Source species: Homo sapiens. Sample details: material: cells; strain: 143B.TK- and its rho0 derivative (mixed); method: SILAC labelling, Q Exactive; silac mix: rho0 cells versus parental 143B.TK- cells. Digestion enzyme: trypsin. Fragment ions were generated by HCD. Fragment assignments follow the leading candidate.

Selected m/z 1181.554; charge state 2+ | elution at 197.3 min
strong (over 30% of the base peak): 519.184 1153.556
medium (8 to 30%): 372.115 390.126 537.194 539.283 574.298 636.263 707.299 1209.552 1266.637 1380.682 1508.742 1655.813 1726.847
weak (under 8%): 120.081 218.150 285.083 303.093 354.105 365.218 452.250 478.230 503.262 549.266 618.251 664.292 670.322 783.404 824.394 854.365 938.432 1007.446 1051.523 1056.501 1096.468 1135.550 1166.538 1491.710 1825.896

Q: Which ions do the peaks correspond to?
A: 218.150 = y_2 +AK, 365.218 = y_3 +F, 452.250 = y_4 +S, 539.283 = y_5 +S, 670.322 = y_6 +M, 783.404 = y_7 +L, 1056.501 = y_10 +GSE, 1153.556 = y_11 +P, 1266.637 = y_12 +I, 1380.682 = y_13 +N, 1508.742 = y_14 +Q, 1655.813 = y_15 +F, 1726.847 = y_16 +A, 303.093 = b_3 +(+43.01)-DSG, 390.126 = b_4 +S, 537.194 = b_5 +F, 636.263 = b_6 +V, 707.299 = b_7 +A, 854.365 = b_8 +F, 1096.468 = b_10 +QN, 1209.552 = b_11 +I, 1135.550 = y_11-H2O, 1491.710 = y_14-NH3, 285.083 = b_3-H2O, 372.115 = b_4-H2O, 519.184 = b_5-H2O, 618.251 = b_6-H2O, 503.262 = internal FQNI, 120.081 = imm. F

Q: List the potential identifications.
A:
1. (+43.01)-DSGSFVAFQNIPGSELMSSFAK (prob. 0.99)